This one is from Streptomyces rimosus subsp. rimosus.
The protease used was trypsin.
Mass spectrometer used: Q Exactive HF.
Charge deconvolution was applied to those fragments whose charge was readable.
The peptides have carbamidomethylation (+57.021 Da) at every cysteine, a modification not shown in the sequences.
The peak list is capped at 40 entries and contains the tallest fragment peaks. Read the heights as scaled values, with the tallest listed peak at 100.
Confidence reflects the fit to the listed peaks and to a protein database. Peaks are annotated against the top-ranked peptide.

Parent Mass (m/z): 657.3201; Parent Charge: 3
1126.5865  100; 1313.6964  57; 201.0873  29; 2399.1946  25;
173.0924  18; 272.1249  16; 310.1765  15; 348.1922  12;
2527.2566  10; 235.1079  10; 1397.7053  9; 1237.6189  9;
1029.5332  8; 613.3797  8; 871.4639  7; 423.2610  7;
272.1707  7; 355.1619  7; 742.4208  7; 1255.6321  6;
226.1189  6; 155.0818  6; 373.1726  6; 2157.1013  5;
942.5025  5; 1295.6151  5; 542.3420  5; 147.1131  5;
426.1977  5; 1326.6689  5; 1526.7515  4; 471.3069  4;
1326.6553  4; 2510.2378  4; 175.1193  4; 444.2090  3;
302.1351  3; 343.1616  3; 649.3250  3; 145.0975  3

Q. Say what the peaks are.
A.
ion	m/z
y1	175.1193
y2	272.1707
y4	471.3069
y5	542.3420
y6	613.3797
y7	742.4208
y8	871.4639
y9	942.5025
y10	1029.5332
y11	1126.5865
y12	1255.6321
y13	1326.6689
y14	1397.7053
y15	1526.7515
b2	201.0873
b3	272.1249
b4	373.1726
b5	444.2090
y12-18	1237.6189
b4-18	355.1619
b5-18	426.1977
a2	173.0924
internal EAT	302.1351
internal AEAA	343.1616

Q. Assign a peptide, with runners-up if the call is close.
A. AEATAEAAEPSAEEAAAKPR
Posterior probability: 0.99

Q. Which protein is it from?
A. RNA helicase (cshA, A0ABY3Z3Z7), residues 812 to 831.

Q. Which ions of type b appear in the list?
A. b2, b3, b4 and b5.

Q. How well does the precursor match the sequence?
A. Calculation gives m/z 657.3202, hence an error of -0.2 ppm.